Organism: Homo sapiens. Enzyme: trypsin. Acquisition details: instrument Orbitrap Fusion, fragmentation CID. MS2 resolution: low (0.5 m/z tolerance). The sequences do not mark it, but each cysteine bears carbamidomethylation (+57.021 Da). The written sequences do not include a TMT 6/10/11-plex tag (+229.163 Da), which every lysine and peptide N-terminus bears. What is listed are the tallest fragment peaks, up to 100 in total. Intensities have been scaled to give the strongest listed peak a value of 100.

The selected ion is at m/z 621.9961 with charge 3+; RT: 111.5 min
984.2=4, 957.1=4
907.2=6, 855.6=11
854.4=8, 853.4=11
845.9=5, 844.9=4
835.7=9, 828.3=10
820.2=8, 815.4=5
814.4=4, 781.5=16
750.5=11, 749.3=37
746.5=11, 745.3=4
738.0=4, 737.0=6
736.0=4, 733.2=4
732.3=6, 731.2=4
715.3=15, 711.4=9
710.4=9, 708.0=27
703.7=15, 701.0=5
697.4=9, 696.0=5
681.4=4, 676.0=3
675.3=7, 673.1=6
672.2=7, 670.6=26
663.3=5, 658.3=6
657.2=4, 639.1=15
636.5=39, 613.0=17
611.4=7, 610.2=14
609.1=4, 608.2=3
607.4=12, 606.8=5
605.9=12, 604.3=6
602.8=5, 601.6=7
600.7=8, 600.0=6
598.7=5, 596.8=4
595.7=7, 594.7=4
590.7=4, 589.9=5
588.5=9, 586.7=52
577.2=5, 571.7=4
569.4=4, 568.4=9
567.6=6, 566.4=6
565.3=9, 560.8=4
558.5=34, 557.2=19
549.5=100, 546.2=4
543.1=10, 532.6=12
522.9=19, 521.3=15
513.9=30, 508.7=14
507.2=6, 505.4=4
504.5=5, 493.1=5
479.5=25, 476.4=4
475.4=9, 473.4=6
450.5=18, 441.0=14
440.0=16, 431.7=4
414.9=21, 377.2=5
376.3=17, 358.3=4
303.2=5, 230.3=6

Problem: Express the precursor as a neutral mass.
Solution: 1862.966 Da, calculated as (m/z − 1.00728) × 3.

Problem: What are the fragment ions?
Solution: 303.2 y(2), 450.5 y(3), 521.3 y(4), 636.5 y(5), 749.3 y(6), 703.7 y(13) 2+, 358.3 b(1), 658.3 b(4), 715.3 b(5), 828.3 b(6), 479.5 b(7) 2+, 522.9 b(8) 2+, 558.5 b(9) 2+, 708.0 b(12) 2+, 781.5 b(13) 2+, 697.4 b(5)-H2O, 513.9 b(8)-H2O 2+, 549.5 b(9)-H2O 2+, 605.9 b(10)-H2O 2+

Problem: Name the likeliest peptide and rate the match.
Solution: QTQAGLESAIDAFQR (prob. 0.99)